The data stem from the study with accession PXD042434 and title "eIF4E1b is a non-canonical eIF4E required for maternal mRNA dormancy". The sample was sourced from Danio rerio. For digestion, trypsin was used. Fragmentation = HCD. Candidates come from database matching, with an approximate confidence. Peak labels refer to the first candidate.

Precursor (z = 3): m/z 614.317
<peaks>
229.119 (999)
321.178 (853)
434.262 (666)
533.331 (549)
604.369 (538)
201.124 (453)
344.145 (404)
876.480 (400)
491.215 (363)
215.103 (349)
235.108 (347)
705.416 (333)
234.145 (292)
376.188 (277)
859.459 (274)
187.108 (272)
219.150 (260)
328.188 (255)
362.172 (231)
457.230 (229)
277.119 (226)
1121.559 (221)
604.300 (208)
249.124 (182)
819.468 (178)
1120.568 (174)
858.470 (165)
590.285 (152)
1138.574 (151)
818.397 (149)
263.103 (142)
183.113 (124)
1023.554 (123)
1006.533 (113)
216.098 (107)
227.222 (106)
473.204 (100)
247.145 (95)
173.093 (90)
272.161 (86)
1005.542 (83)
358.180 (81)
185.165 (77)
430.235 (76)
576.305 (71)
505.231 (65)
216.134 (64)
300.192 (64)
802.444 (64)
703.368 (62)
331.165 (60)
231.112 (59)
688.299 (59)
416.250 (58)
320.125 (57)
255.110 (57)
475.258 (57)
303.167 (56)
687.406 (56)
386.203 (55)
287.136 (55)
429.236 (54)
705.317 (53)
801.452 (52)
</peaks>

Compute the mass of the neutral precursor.
1839.929 Da [(m/z − 1.00728) × 3].

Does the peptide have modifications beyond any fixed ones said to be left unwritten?
No modification to report.

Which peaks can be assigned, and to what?
234.145	y2
321.178	y3
434.262	y4
533.331	y5
604.369	y6
705.416	y7
876.480	y9
1023.554	y10
1138.574	y11
229.119	b2
328.188	b3
457.230	b4
604.300	b5
703.368	b6
818.397	b7
216.134	y2-H2O
303.167	y3-H2O
416.250	y4-H2O
687.406	y7-H2O
801.452	y8-H2O
858.470	y9-H2O
859.459	y9-NH3
430.235	y9-NH3(2+)
1005.542	y10-H2O
1120.568	y11-H2O
1121.559	y11-NH3
201.124	a2
300.192	a3
429.236	a4
576.305	a5
173.093	internal TA
187.108	internal DV-CO
215.103	internal DV
216.098	internal NT
219.150	internal FV-CO
235.108	internal DF-CO
247.145	internal FV
249.124	internal EF-CO
263.103	internal DF
272.161	internal TAV
277.119	internal EF
287.136	internal NTA
320.125	internal DFG
344.145	internal DVE
358.180	internal VEF-H2O
362.172	internal FVD
376.188	internal VEF
386.203	internal NTAV
475.258	internal VEFV
491.215	internal DVEF

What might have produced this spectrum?
  IDVEFVDFGNTAVISSK, 0.99

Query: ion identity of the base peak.
At m/z 229.119: b2, corresponding to the first 2 residues (ID), charge 1+.